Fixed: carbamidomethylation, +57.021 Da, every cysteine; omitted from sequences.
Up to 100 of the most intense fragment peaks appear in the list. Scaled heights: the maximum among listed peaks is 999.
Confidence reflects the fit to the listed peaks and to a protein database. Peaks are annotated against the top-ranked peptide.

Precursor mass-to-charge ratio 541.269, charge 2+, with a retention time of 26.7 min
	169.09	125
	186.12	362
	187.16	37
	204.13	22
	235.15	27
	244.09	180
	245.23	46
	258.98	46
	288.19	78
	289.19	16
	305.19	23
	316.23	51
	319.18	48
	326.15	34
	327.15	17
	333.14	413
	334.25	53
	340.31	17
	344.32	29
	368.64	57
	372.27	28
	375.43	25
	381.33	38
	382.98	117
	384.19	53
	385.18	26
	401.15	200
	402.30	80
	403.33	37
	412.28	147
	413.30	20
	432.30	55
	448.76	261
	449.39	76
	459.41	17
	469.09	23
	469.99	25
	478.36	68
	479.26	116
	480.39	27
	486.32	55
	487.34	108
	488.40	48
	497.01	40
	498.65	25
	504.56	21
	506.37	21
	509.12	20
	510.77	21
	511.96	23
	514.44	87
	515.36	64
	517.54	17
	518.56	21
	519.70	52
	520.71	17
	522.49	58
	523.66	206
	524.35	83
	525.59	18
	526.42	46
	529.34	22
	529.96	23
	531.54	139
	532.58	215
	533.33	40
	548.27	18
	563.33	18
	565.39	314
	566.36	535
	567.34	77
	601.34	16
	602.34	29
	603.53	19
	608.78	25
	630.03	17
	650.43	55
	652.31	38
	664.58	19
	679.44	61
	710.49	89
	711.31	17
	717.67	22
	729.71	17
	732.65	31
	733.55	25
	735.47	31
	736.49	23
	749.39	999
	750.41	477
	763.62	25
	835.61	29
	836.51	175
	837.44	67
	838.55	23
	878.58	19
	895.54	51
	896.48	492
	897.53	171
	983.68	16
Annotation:
169.09  b2-NH3
186.12  b2
204.13  y2
305.19  a3
316.23  b3-NH3
319.18  y3
333.14  b3
412.28  b4-H2O
432.30  y4
448.76  y8 2+
487.34  b5
488.40  b5 iso1
532.58  precursor-H2O 2+
650.43  b6
652.31  y6
749.39  y7
750.41  y7 iso1
896.48  y8
897.53  y8 iso1
Top candidate: GQFPGYLDGK
Probability: 0.99
Chemical formula: C50H72N12O15 | Explained intensity: 48% | Protein match: Ribosomal protein S9 (Tb08.28F14.630, Q57W62) | Location: 425-434 | Observed mass: 1080.523 Da | Residues the ladder does not order: G1-Q2, G9-K10

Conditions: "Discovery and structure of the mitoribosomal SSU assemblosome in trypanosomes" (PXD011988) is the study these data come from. Sample: Trypanosoma brucei brucei TREU927. The sample: strain: TREU927; material: affinity-purified mitoribosomal small subunit assembly intermediate. Protein cleavage by trypsin. The mass spectrometer was LTQ Orbitrap Elite. MS2 resolution: low (0.5 m/z tolerance).